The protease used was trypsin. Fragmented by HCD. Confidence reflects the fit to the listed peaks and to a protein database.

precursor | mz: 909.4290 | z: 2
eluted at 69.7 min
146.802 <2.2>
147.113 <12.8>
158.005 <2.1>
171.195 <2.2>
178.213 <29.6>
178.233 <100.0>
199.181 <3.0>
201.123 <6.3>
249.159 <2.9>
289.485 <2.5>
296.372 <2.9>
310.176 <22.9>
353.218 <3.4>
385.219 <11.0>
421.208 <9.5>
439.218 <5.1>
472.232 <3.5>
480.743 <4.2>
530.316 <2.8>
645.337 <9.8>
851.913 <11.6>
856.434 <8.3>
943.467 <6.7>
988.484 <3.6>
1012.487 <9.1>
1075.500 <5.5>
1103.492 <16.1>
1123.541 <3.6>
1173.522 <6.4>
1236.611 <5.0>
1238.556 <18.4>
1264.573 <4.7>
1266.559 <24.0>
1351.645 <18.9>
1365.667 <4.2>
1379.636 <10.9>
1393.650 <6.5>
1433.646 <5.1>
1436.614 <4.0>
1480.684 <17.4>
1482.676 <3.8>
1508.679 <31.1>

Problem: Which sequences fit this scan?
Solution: DLRPYPNSC[Carbamidomethyl]YLEYK
Certainty: 0.99

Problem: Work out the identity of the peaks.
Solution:
| m/z | ion |
|---|---|
| 147.113 | y1+ |
| 310.176 | y2+ |
| 439.218 | y3+ |
| 1173.522 | y9+ |
| 1433.646 | y11+ |
| 851.913 | y13++ |
| 385.219 | b3+ |
| 645.337 | b5+ |
| 856.434 | b7+ |
| 943.467 | b8+ |
| 472.232 | b8++ |
| 1103.492 | b9+ |
| 1266.559 | b10+ |
| 1379.636 | b11+ |
| 1508.679 | b12+ |
| 421.208 | y3-H2O+ |
| 201.123 | a2+ |
| 1075.500 | a9+ |
| 1238.556 | a10+ |
| 1351.645 | a11+ |
| 1480.684 | a12+ |

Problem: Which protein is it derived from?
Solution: Ribosome biogenesis protein BOP1 homolog (BOP1, F4IH25), residues 407 to 420 (other genes whose proteins hold it: 4).